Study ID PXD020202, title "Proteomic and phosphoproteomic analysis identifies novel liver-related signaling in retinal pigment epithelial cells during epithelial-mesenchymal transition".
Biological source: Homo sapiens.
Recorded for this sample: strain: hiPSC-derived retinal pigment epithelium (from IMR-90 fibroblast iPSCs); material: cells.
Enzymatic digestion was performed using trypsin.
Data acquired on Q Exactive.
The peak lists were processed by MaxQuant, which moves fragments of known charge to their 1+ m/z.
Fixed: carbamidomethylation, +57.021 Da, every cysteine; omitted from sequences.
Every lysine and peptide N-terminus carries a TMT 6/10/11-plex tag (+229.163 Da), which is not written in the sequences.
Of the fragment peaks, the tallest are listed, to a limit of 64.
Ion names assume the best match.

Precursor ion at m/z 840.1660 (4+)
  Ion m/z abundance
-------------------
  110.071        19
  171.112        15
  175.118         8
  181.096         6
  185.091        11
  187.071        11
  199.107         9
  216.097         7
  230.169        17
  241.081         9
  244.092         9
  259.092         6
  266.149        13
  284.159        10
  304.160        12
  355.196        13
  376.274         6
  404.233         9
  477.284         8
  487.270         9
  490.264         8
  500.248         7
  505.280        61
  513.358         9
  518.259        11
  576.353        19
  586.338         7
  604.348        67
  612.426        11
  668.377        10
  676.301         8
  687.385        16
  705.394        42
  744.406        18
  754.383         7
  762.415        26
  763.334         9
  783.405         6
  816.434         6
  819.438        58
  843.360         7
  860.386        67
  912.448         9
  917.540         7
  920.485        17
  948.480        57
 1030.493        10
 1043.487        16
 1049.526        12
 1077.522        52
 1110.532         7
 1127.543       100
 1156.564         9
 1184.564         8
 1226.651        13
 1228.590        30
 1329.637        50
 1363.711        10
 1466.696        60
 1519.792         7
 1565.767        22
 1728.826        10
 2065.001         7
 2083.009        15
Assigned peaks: 110.071 -> imm(H) | 171.112 -> int. VA | 175.118 -> y1 | 181.096 -> int. PT-H2O | 185.091 -> int. PS | 187.071 -> int. GE | 199.107 -> int. PT | 216.097 -> int. TGG | 230.169 -> tag ion | 241.081 -> int. EE-H2O | 244.092 -> int. GGE | 259.092 -> int. EE | 266.149 -> int. PSV-H2O | 284.159 -> int. PSV | 304.160 -> y2 | 355.196 -> int. PSVA | 404.233 -> b2 | 477.284 -> a3 | 487.270 -> b3-H2O | 505.280 -> b3 | 518.259 -> int. PSVAY | 576.353 -> a4 | 586.338 -> b4-H2O | 604.348 -> b4 | 676.301 -> y5 | 687.385 -> b5-H2O | 705.394 -> b5 | 744.406 -> b6-H2O | 762.415 -> b6 | 763.334 -> y6 | 819.438 -> b7 | 843.360 -> y7-NH3 | 860.386 -> y7 | 920.485 -> a8 | 948.480 -> b8 | 1030.493 -> y9 | 1049.526 -> a9 | 1077.522 -> b9 | 1127.543 -> y10 | 1156.564 -> b10-H2O | 1228.590 -> y11 | 1329.637 -> y12 | 1466.696 -> y13 | 1565.767 -> y14 | 1728.826 -> y15 | 2065.001 -> y19-H2O | 2083.009 -> y19
Candidates, best first:
* SSTVTGGEEPTPSVAYVHTTPGLPSGWEER	very strong
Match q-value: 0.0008; Organism: Homo sapiens; Precursor neutral mass: 3356.635 Da; Order not fixed by the main ion series: S1-S2, P10-T11, P12-A15, G22-L23, G26-E28